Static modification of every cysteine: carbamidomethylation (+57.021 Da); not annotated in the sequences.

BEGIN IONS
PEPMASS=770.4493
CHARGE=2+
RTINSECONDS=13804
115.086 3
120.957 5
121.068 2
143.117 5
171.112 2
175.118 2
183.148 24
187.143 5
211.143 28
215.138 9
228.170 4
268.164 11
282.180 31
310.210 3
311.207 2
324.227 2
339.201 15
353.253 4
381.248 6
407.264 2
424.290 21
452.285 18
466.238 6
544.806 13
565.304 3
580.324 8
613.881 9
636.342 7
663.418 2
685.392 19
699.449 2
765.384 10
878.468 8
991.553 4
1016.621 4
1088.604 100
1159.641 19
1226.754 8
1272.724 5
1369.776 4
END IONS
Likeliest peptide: GLPLAPLLEAVGSFR (prob. 99%)
PTMs: none
Mass error: +1.3 ppm
Intensity explained: 83%
Precursor neutral mass: 1538.884 Da
Residues whose order the peaks leave open: G1-L2, G12-F14
Fragment ions:
y10	1088.604
int PLA	282.180
int LP	211.143
int LP-28	183.148
a5	424.290
y11	1159.641
y13(2+)	685.392
b5	452.285
y10(2+)	544.806
b3	268.164
y7	765.384
y11(2+)	580.324
y8	878.468
y6	636.342
y4	466.238
b4	381.248
y12	1272.724
a2	143.117
y9	991.553
a4	353.253
y13	1369.776
y5	565.304
y1	175.118
int LPL	324.227
b2	171.112

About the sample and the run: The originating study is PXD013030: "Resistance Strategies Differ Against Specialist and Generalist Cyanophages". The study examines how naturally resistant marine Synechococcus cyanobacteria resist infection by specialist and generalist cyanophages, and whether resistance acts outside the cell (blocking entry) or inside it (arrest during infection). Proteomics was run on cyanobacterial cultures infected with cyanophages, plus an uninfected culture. Recorded for this sample: organism: Synechococcus; treatment: cyanophage infection. The sample was digested using trypsin. Instrument: Q Exactive; fragmentation: HCD.